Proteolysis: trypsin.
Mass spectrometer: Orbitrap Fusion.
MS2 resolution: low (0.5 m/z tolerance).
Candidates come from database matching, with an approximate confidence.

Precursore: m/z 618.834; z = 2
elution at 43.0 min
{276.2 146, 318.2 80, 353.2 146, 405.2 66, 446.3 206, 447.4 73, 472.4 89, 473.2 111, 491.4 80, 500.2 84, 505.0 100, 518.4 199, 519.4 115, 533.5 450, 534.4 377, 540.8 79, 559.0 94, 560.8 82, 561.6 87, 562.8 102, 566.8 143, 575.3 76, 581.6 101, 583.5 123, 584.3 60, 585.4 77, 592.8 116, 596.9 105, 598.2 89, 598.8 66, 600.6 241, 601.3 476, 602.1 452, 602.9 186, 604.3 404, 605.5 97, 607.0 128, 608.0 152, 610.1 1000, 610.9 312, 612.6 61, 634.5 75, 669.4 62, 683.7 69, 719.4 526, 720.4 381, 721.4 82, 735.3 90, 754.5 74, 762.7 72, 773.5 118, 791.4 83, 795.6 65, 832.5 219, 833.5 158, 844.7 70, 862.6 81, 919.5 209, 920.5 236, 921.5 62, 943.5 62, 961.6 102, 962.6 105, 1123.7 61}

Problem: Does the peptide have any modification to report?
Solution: No modification to report.

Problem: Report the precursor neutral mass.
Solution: Result 1235.653 Da; calc: (m/z − 1.00728) × 2.

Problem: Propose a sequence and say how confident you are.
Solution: LGFSLDASAVTR (confidence 99%)

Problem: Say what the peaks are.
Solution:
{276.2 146 [y(2)], 318.2 80 [b(3)], 353.2 146 [unassigned], 405.2 66 [b(4)], 446.3 206 [y(4)], 447.4 73 [y(4) M+1], 472.4 89 [unassigned], 473.2 111 [unassigned], 491.4 80 [unassigned], 500.2 84 [b(5)-18], 505.0 100 [unassigned], 518.4 199 [b(5)], 519.4 115 [unassigned], 533.5 450 [y(5)], 534.4 377 [unassigned], 540.8 79 [unassigned], 559.0 94 [unassigned], 560.8 82 [unassigned], 561.6 87 [unassigned], 562.8 102 [unassigned], 566.8 143 [unassigned], 575.3 76 [unassigned], 581.6 101 [unassigned], 583.5 123 [unassigned], 584.3 60 [unassigned], 585.4 77 [unassigned], 592.8 116 [unassigned], 596.9 105 [unassigned], 598.2 89 [unassigned], 598.8 66 [unassigned], 600.6 241 [unassigned], 601.3 476 [unassigned], 602.1 452 [unassigned], 602.9 186 [unassigned], 604.3 404 [y(6)], 605.5 97 [unassigned], 607.0 128 [unassigned], 608.0 152 [unassigned], 610.1 1000 [precursor-18^2+], 610.9 312 [unassigned], 612.6 61 [unassigned], 634.5 75 [unassigned], 669.4 62 [unassigned], 683.7 69 [unassigned], 719.4 526 [y(7)], 720.4 381 [unassigned], 721.4 82 [unassigned], 735.3 90 [unassigned], 754.5 74 [unassigned], 762.7 72 [unassigned], 773.5 118 [b(8)-18], 791.4 83 [b(8)], 795.6 65 [unassigned], 832.5 219 [y(8)], 833.5 158 [unassigned], 844.7 70 [unassigned], 862.6 81 [b(9)], 919.5 209 [y(9)], 920.5 236 [unassigned], 921.5 62 [unassigned], 943.5 62 [b(10)-18], 961.6 102 [b(10)], 962.6 105 [unassigned], 1123.7 61 [y(11)]}

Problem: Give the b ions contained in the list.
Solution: b3, b4, b5, b8, b9 and b10.

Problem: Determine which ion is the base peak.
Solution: mz=610.1; ion=precursor-18^2+; description=the whole peptide after loss of water

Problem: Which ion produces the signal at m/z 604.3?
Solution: The annotation at m/z 604.3 is y(6), which stands for the last 6 residues (ASAVTR), charge 1+.